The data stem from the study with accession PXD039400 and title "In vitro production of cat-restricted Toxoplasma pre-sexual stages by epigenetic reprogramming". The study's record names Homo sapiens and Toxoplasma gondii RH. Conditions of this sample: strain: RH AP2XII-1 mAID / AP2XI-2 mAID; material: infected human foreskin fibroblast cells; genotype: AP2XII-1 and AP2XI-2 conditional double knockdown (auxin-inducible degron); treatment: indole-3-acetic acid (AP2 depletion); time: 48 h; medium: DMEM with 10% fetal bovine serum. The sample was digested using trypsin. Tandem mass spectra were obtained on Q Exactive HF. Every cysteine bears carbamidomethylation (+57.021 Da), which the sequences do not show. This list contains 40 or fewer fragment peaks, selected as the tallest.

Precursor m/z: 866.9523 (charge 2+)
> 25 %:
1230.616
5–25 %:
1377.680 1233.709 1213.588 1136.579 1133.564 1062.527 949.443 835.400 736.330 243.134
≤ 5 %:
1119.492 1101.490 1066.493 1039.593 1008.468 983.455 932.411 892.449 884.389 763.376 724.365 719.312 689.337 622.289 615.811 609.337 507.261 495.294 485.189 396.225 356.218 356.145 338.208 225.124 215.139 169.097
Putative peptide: ELLFPAINVNDCVTK [99%]
PTMs: only the fixed ones
Elemental formula: C77H125N19O24S
Monoisotopic mass: 1731.8866 Da
Mass error: +2.0 ppm
Matched intensity: 82%
Backbone bonds with an ion: 10 of 14
Measured neutral mass: 1731.890 Da
Fragment assignments: 169.10 = PA internal; 215.14 = a2; 225.12 = b2-H2O; 243.13 = b2; 338.21 = b3-H2O; 356.22 = b3; 396.23 = PAIN internal; 495.29 = PAINV internal; 507.26 = y4; 609.34 = PAINVN internal; 615.81 = y11^2; 622.29 = y5; 736.33 = y6; 835.40 = y7; 932.41 = y8-NH3; 949.44 = y8; 1062.53 = y9; 1133.56 = y10; 1213.59 = y11-NH3; 1230.62 = y11; 1377.68 = y12